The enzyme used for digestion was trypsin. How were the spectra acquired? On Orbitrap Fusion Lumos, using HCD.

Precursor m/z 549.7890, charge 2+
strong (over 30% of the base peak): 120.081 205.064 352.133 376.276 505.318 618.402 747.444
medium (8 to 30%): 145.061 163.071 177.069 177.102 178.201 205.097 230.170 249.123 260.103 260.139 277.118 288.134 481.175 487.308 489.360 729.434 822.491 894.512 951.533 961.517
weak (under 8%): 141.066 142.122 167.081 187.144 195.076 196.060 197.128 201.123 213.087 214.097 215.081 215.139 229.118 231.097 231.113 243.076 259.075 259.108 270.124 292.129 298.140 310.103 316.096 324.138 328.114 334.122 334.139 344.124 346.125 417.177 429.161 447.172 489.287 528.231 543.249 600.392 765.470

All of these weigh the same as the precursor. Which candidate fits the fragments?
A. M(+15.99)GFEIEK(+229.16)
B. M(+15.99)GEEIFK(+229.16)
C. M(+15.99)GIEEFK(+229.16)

M(+15.99)GFEIEK(+229.16) (A). b and y ions matched in the spectrum: 9 for A, 5 for B and 4 for C.

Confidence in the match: almost certain, 99%
Labelled peaks: 505.318 [y2], 618.402 [y3], 120.081 [imm F], 747.444 [y4], 376.276 [y1], 352.133 [b3], 205.064 [b2], 288.134 [b3-CH4SO], 729.434 [y4-H2O], 230.170 [intact tag], 894.512 [y5], 177.069 [a2], 487.308 [y2-H2O], 951.533 [y6], 277.118 [internal FE], 249.123 [internal FE-CO], 205.097 [internal GF], 177.102 [internal GF-CO], 481.175 [b4], 324.138 [a3], 417.177 [b4-CH4SO], 141.066 [b2-CH4SO], 334.122 [b3-H2O], 600.392 [y3-H2O], 334.139 [internal GFE], 259.108 [internal FE-H2O]